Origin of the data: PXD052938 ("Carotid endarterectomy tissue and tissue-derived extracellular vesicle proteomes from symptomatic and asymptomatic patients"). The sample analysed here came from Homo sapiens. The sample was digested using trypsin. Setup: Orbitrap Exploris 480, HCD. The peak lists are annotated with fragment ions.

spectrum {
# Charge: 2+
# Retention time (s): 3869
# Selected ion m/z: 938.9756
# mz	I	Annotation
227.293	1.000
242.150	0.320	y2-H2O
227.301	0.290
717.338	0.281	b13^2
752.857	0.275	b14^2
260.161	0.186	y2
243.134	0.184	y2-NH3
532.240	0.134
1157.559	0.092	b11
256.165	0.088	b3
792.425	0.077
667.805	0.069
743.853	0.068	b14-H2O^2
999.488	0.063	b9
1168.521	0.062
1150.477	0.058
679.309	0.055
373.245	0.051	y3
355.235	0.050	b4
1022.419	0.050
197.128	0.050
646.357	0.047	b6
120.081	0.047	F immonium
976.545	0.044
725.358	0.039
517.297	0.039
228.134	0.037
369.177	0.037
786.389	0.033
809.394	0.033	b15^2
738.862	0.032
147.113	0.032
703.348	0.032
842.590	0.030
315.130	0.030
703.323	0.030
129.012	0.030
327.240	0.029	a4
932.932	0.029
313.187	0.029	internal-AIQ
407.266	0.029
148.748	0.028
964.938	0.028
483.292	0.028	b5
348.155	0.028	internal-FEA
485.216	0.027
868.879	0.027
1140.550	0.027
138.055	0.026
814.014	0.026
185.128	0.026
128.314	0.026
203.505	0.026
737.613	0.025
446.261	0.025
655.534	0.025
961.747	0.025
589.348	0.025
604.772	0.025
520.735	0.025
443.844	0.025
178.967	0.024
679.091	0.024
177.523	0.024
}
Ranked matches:
* VGVVQYSHEGTFEAIQL, 99%
Modified residues: none
Formula: C85H129N21O27
Error: -0.0 ppm
Share of listed intensity explained: 40%
Bonds covered: 9 of 16
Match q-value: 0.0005
Protein match: Collagen alpha-2(VI) chain (COL6A2, P12110)
Residues: 660-676
Species: Homo sapiens
Neutral mass: 1875.937 Da
Termini: one end was not made by the enzyme